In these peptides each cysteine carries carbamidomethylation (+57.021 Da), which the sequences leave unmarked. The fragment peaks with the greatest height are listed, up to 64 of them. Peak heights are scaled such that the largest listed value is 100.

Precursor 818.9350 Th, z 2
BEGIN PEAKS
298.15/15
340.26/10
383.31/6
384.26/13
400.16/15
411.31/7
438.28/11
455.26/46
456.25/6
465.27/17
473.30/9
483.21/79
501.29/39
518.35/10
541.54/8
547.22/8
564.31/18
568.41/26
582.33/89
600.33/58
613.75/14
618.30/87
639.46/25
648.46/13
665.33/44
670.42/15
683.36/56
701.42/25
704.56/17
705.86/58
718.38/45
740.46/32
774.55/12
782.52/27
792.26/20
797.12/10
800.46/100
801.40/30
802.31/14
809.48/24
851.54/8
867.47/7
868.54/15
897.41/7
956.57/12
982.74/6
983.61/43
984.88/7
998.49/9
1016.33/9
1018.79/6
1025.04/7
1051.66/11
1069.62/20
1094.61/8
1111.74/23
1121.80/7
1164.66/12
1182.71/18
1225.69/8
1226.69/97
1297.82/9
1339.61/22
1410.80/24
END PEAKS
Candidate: LIAIDQDQTAIDNAK(+8.01), about even; or LLAIDQDQTAIDNAK(+8.01), about even
Peak identities, taking the likeliest candidate: 1226.69 y11, 705.86 y13 2+, 455.26 y4, 983.61 y9, 740.46 y7, 568.41 y5, 639.46 y6, 1410.80 y13, 1111.74 y10, 1339.61 y12, 1069.62 b10, 1182.71 b11, 868.54 y8, 670.42 y12 2+, 1164.66 b11-H2O, 1051.66 b10-H2O, 438.28 y4-NH3, 340.26 y3, 1297.82 b12, 998.49 b9, 1094.61 y10-NH3, 851.54 y8-NH3, 897.41 b8, 411.31 b4, 456.25 y4 isotope, 383.31 a4

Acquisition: Source species: Staphylococcus aureus subsp. aureus str. Newman. The digest was prepared with trypsin. Fragment m/z values are accurate only to about 0.5.